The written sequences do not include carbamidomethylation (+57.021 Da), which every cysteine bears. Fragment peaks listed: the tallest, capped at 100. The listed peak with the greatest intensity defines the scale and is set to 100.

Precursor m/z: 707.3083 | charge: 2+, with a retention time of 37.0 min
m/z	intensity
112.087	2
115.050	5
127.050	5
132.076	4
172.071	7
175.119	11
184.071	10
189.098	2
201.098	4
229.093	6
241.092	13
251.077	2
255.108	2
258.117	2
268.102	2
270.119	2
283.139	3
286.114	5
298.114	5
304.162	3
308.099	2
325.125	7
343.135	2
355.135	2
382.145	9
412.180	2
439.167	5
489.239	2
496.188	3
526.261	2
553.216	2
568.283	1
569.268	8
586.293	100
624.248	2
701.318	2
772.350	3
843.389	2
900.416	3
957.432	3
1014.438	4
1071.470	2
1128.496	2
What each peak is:
175.12,y1 +R
304.16,y2 +E
489.24,y4 +GQ
586.29,y5 +P
701.32,y6 +D
772.35,y7 +A
843.39,y8 +A
900.42,y9 +G
957.43,y10 +G
1071.47,y12 +GG
1128.50,y13 +G
115.05,b2 +GG
172.07,b3 +G
229.09,b4 +G
286.11,b5 +G
343.14,b6 +G
568.28,y5-H2O
569.27,y5-NH3
268.10,b5-H2O
325.13,b6-H2O
382.15,b7-H2O
439.17,b8-H2O
496.19,b9-H2O
553.22,b10-H2O
624.25,b11-H2O
201.10,a4
258.12,a5
283.14,internal-PGQ
412.18,internal-PGQE
112.09,R-NH3 immonium
Likeliest peptide: GGGGGGGGGGAADPGQER
Confidence: 0.99
Modified residues: none | Chemical formula: C53H84N22O24 | Matched intensity: 80% | Bond coverage: 14 of 17 | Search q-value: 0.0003 | From protein: UPF0696 protein C11orf68 homolog (Bles03, Q8VD62) | Taxon: Mus musculus | Precursor neutral mass: 1412.602 Da | Order not fixed by the main ion series: G15-Q16

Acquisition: The biological material was derived from Mus musculus. The sample: material: quadriceps muscle; genotype: CARM1 muscle knockout; extract: monomethyl arginine immunoaffinity enrichment. Protease used: trypsin. Which instrument and fragmentation? Q Exactive HF and HCD.